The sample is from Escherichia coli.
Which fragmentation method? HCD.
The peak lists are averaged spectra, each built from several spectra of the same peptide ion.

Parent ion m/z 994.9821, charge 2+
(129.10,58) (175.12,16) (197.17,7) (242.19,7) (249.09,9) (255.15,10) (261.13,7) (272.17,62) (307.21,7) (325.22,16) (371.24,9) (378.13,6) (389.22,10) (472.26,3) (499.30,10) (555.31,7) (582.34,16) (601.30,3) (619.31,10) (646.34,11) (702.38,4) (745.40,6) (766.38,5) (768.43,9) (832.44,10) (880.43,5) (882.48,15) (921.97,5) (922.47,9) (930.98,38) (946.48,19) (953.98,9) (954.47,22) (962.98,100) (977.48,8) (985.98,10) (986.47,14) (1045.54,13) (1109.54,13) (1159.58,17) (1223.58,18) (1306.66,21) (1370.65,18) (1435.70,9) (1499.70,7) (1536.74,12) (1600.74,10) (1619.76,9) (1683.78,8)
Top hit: KLM[+15.9949]TEFNYNSVM[+15.9949]QVPR (very high, 99%)
Mods: oxidation on M3 and oxidation on M12
Chemical formula: C86H137N23O27S2
Backbone bonds with an ion: 14 of 15
Taxon: Escherichia coli
Interpreted peaks:
175.12,y1
242.19,b2
249.09,internal M[+15.9949]T
255.15,y2-NH3
261.13,internal LM[+15.9949]
272.17,y2
325.22,b3-CH4SO
371.24,y3
378.13,internal M[+15.9949]TE
389.22,b3
472.26,b4-H2O
499.30,y4
555.31,b5-CH4SO
582.34,y5-CH4SO
601.30,b5-H2O
619.31,b5
646.34,y5
702.38,b6-CH4SO
745.40,y6
766.38,b6
768.43,y7-CH4SO
832.44,y7
880.43,b7
882.48,y8-CH4SO
946.48,y8
962.98,precursor-CH4SO++
985.98,precursor-H2O++
986.47,precursor-NH3++
1045.54,y9-CH4SO
1109.54,y9
1159.58,y10-CH4SO
1223.58,y10
1306.66,y11-CH4SO
1370.65,y11
1435.70,y12-CH4SO
1499.70,y12
1536.74,y13-CH4SO
1600.74,y13
1683.78,y14-CH4SO